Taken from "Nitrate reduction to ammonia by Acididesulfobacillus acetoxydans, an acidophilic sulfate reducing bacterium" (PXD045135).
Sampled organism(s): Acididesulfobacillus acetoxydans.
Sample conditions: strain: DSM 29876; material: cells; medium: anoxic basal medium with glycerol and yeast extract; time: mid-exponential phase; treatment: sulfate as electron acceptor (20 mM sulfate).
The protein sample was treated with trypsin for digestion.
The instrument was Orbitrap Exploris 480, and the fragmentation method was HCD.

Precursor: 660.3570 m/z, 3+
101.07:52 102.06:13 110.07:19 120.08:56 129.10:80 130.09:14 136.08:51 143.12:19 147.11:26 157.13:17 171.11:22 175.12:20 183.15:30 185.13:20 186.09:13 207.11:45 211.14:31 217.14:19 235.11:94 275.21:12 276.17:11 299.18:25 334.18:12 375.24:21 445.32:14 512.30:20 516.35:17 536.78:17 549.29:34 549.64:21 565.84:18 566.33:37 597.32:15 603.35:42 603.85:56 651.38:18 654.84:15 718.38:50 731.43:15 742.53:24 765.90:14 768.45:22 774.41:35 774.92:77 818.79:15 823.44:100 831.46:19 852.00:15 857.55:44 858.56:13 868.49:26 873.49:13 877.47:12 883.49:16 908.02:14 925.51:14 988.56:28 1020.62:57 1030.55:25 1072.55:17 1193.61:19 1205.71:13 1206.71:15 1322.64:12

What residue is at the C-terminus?
R, arginine.

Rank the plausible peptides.
YAVPLLEYFDQKHVTR
Chance of being right: 0.99
Next best: none

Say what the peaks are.
823.44	y13++
235.11	b2
774.92	y12++
120.08	imm. F
101.07	imm. Q
136.08	imm. Y
718.38	y11++
207.11	a2
549.29	y13+++
1030.55	y8
768.45	y6
375.24	y3
175.12	y1
512.30	y4
1193.61	y9
110.07	imm. H
883.49	y7
765.90	y12-H2O++
102.06	imm. E
1322.64	y10
334.18	b3
276.17	y2